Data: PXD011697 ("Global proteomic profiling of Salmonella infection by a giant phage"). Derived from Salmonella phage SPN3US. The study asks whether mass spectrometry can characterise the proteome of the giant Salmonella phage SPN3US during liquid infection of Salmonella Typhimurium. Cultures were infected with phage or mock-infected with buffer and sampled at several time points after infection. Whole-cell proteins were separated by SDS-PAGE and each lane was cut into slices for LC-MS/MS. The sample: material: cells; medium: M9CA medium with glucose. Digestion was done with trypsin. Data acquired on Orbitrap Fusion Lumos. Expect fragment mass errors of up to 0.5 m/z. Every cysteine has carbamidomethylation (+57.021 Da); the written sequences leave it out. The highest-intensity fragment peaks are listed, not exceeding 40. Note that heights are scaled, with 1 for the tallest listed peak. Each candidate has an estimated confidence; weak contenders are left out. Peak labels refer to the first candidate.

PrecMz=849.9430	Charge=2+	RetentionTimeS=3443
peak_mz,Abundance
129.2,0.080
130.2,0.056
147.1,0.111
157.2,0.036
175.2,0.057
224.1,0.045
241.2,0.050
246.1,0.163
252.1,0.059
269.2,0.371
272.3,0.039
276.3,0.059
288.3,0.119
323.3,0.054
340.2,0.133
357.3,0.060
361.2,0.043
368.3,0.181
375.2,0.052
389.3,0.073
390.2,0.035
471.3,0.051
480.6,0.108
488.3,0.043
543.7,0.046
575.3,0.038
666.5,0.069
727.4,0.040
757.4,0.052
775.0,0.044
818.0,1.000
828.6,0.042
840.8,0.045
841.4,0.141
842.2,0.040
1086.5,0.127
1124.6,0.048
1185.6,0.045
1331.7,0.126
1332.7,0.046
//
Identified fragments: 147.1 (y1) | 246.1 (y2) | 375.2 (y3) | 575.3 (y5) | 1331.7 (y12) | 666.5 (y12++) | 269.2 (b2) | 368.3 (b3) | 1124.6 (b10) | 727.4 (b13++) | 129.2 (y1-H2O) | 357.3 (y3-H2O) | 252.1 (b2-NH3) | 241.2 (a2) | 340.2 (a3) | 1332.7 (y12 iso1)
Peptide: (+26)-QNVPSFRPGDTVEVK
How sure: 0.40
Could also be: other [0.60]
Precursor neutral mass: 1697.871 Da